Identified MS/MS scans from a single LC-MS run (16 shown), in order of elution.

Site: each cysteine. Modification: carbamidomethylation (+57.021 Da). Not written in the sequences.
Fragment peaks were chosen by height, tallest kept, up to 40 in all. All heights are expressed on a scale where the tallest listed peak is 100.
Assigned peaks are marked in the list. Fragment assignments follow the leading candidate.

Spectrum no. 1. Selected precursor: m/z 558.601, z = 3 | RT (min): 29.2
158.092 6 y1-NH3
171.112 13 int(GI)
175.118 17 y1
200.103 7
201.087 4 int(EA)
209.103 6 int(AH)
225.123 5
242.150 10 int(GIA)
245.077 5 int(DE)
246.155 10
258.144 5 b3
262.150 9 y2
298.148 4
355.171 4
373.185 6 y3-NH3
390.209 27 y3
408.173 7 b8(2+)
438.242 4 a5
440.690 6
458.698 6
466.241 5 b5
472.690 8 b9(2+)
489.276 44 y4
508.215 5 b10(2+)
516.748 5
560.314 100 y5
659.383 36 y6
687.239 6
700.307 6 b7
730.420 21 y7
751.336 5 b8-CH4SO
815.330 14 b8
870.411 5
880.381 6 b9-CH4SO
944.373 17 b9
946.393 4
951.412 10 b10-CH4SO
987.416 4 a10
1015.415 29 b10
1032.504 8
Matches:
- SGIAHSM[Oxidation]DEAVAVQSR, probability 0.99
Elemental formula: C67H112N22O26S | Protein: Carbamoyl phosphate synthase large chain (carB, Q1LLA4)

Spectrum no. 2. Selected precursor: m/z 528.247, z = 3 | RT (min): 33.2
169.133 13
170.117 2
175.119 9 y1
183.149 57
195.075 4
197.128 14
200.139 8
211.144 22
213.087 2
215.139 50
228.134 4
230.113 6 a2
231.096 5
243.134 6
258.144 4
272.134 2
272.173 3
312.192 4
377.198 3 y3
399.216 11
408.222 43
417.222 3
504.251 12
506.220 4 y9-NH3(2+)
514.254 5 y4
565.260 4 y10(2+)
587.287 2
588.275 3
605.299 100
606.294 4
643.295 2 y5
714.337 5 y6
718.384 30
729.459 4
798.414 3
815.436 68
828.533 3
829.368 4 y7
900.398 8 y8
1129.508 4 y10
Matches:
- QEPVTQADAEHMAR, probability 0.90
Elemental formula: C64H103N21O24S | Protein: Cysteine synthase (cysM, Q1LQF9)

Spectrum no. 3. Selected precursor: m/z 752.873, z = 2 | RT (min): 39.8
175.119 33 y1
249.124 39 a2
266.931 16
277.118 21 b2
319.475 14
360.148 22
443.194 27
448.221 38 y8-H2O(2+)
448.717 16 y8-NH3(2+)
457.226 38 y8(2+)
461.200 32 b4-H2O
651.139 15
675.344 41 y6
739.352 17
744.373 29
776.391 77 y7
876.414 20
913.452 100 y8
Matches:
- EFTTIHTGTVQDR, probability 0.90
Elemental formula: C64H101N19O23 | Protein: Acyl-[acyl-carrier-protein]--UDP-N-acetylglucosamine O-acyltransferase (lpxA, Q1LNE6)

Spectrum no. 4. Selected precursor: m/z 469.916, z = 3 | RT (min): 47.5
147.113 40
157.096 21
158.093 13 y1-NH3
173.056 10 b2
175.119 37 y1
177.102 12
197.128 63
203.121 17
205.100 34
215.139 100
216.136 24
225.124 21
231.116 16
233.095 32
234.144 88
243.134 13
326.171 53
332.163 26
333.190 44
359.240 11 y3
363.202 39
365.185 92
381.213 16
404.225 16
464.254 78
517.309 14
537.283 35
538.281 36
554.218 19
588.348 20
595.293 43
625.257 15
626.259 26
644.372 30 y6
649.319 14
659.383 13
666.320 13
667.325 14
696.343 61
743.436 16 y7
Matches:
- DGQQVHVGEVLAR, probability 0.90
Elemental formula: C59H98N20O20 | Protein: DNA-directed RNA polymerase subunit beta' (rpoC, Q1LI21)
Another precursor seems to contribute: TDAHEALEGFGTR, 3+, precursor 468.56. Ions: 333.190 = y3, 554.218 = b5, 625.257 = b6, 666.320 = y6

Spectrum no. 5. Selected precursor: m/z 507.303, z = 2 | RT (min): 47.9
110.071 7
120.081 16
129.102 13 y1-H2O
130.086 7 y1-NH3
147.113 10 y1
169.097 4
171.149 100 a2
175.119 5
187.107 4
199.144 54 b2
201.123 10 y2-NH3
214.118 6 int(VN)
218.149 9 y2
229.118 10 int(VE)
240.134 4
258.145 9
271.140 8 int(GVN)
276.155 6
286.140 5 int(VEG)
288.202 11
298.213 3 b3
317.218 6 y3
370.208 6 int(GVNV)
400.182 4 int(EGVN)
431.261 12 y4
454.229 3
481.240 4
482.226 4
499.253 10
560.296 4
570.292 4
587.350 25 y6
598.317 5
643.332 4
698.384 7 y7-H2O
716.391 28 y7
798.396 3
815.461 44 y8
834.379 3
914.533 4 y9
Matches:
- VVVEGVNVAK, probability 0.99
Elemental formula: C45H80N12O14 | Protein: Large ribosomal subunit protein uL24 (rplX, Q1LI48)

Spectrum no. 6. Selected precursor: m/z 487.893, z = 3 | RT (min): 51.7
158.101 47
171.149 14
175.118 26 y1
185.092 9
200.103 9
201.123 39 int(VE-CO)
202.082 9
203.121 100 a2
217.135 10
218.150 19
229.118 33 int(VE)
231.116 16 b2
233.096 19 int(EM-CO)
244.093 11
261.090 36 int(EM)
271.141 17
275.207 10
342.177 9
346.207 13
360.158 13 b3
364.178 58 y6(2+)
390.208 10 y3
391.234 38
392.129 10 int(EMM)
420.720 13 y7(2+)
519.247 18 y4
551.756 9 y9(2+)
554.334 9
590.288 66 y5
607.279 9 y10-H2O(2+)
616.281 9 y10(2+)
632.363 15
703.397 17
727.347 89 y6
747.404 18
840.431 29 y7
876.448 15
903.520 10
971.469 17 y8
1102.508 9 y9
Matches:
- MVEMMIHAEQSR, probability 0.99
Elemental formula: C59H100N18O19S3 | Protein: Acyl-CoA dehydrogenase (Rmet_0945, Q1LPU5)

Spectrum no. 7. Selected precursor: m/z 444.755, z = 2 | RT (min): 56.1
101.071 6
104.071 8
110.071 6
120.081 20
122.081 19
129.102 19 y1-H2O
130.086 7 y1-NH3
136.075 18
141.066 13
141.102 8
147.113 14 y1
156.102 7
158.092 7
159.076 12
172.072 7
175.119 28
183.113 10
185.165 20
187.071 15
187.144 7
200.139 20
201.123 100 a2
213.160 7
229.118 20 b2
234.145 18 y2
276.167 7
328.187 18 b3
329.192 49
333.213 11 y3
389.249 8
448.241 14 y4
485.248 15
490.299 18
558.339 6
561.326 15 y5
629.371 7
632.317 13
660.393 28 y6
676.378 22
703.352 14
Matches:
- DIVIDVSK, probability 0.99
Elemental formula: C39H69N9O14 | Protein: 3-isopropylmalate dehydrogenase (leuB, Q1LKH7)

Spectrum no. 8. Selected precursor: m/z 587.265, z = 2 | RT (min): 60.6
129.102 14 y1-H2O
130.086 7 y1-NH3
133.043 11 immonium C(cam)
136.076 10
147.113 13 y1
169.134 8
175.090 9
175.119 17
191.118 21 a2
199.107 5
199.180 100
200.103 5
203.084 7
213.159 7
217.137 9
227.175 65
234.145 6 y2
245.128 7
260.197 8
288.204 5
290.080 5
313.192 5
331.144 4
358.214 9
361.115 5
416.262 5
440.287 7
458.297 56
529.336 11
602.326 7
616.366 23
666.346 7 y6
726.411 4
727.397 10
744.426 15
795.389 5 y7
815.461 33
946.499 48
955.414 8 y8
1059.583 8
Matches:
- AFCEAFDVSK, probability 0.90
Elemental formula: C52H76N12O17S | Protein: Transcriptional regulator (Rmet_3889, Q1LGG9)

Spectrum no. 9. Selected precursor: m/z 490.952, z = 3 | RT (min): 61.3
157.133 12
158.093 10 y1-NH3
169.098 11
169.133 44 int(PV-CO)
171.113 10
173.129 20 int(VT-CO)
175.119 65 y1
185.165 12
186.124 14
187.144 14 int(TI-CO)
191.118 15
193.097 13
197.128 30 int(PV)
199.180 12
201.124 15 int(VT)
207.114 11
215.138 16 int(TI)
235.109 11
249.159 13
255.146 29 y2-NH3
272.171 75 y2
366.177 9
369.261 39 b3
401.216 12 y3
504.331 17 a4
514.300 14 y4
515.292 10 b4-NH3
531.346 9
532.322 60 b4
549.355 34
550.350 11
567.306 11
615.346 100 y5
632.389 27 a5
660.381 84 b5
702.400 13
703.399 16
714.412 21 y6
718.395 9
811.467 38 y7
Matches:
- RVIYQPVTIEPR, probability 0.99
Elemental formula: C67H111N19O18 | Protein: NADH-quinone oxidoreductase subunit C (nuoC, Q1LPW1)

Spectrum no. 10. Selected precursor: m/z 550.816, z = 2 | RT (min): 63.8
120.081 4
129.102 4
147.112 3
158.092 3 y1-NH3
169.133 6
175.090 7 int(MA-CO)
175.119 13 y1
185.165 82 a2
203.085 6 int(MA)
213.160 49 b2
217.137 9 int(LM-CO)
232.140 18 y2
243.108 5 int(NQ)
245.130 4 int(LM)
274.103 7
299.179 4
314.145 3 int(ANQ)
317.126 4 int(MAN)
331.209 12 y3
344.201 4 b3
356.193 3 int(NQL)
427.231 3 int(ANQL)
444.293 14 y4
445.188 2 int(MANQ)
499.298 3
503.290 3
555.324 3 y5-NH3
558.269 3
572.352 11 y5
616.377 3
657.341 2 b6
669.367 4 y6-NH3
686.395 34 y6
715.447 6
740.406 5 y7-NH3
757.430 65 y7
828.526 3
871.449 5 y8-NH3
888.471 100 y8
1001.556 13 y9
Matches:
- VLMANQLVGR, probability 0.99
Elemental formula: C47H85N15O13S | Protein: Enzyme (Rmet_4770, Q1LDZ4)

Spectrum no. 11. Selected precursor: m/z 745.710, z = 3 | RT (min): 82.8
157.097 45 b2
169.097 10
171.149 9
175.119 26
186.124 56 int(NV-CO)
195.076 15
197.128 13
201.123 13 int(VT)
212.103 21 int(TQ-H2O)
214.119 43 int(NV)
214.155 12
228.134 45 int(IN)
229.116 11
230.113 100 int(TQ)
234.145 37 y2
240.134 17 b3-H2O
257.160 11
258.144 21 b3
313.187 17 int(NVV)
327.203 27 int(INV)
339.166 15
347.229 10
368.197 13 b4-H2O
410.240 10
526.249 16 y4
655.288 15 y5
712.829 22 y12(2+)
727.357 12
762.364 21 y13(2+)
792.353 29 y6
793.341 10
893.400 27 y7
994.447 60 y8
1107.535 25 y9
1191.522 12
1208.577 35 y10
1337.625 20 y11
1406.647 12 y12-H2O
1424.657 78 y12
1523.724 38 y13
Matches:
- GVTQINVVSETITTHEYESK, probability 0.99
Elemental formula: C96H155N25O36 | Protein: ABC-type sugar transporter, periplasmic component, probable sugar binding (Rmet_2229, Q1LL68)

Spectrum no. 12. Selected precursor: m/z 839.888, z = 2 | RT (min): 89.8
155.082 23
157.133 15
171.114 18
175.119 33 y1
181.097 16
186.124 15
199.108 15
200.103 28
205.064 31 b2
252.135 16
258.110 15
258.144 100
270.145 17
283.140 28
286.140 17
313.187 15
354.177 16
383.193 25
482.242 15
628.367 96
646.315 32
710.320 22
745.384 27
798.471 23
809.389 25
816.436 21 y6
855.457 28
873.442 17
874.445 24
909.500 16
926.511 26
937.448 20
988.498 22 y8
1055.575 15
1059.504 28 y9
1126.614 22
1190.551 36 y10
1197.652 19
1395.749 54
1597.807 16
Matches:
- M[Oxidation]GANVMAGDNWIEVR, probability 0.90
Elemental formula: C70H111N21O23S2 | Protein: 3-phosphoshikimate 1-carboxyvinyltransferase (aroA, Q1LQH1)

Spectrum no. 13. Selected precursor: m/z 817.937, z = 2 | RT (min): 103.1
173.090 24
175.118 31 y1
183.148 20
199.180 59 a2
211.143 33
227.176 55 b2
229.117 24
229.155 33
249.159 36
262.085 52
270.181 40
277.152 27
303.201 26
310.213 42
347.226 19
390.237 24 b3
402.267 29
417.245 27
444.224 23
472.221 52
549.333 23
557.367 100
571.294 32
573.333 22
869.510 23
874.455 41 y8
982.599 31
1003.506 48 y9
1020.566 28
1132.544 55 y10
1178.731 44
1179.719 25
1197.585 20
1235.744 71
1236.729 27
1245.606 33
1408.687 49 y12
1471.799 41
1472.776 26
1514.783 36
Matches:
- IIYLEEGDVVEISR, probability 0.90
Elemental formula: C73H119N17O25 | Protein: Glutamine--fructose-6-phosphate aminotransferase [isomerizing] (glmS, Q1LS03)

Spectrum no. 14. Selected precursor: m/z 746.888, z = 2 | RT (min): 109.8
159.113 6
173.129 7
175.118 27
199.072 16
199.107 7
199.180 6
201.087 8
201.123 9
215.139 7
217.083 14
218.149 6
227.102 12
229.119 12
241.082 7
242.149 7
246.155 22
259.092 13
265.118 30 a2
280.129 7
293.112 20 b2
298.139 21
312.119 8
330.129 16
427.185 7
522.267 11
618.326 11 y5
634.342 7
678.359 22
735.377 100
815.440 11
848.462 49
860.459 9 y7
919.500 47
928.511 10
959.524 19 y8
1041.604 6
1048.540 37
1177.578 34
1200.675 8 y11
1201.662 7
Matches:
- YEAGIVLEGWEVK, probability 0.90
Elemental formula: C70H105N15O21 | Protein: SsrA-binding protein (smpB, Q1LND7)
Another precursor seems to contribute: ESVEEALGGVFEAR, 2+, precursor 746.87. Ions: 175.118 = y1, 217.083 = b2, 246.155 = y2, 522.267 = y4, 678.359 = y6, 735.377 = y7, 848.462 = y8, 919.500 = y9, 1048.540 = y10

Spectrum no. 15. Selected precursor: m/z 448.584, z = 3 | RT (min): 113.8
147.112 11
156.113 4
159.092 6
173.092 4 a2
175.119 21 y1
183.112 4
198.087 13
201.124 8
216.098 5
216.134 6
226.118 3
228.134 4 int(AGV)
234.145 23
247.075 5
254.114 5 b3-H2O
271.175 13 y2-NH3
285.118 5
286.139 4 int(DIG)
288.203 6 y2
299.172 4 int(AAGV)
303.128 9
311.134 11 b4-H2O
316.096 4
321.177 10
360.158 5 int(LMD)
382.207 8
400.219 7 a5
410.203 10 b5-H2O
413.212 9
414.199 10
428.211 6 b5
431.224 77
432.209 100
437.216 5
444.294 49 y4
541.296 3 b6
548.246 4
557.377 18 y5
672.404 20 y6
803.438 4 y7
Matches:
- EAAGVLMDIGVIR, probability 0.99
Elemental formula: C58H102N16O18S | Protein: Taurine ABC-type transporter, periplasmic component (tauA, Q1LJE4)

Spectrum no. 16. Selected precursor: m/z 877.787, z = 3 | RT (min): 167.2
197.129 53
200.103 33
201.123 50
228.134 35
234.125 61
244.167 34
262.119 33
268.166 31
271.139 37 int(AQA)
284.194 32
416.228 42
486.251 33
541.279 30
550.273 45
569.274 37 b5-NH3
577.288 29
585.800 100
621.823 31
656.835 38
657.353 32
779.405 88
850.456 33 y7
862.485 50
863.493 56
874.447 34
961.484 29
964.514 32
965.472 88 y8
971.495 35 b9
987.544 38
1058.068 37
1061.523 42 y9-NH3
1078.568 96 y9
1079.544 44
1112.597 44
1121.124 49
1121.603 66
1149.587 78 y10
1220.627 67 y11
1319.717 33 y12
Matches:
- QPFNVNSLAQAAAVAALDDTAFLQR, probability 0.90
Elemental formula: C116H183N33O37 | Protein: Histidinol-phosphate aminotransferase (hisC, Q1LQH3)

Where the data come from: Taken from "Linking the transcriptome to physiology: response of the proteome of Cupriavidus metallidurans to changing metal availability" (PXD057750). This sample is of Cupriavidus metallidurans CH34 origin. The protein sample was treated with trypsin for digestion. Which instrument and fragmentation? Orbitrap Exploris 480 and HCD.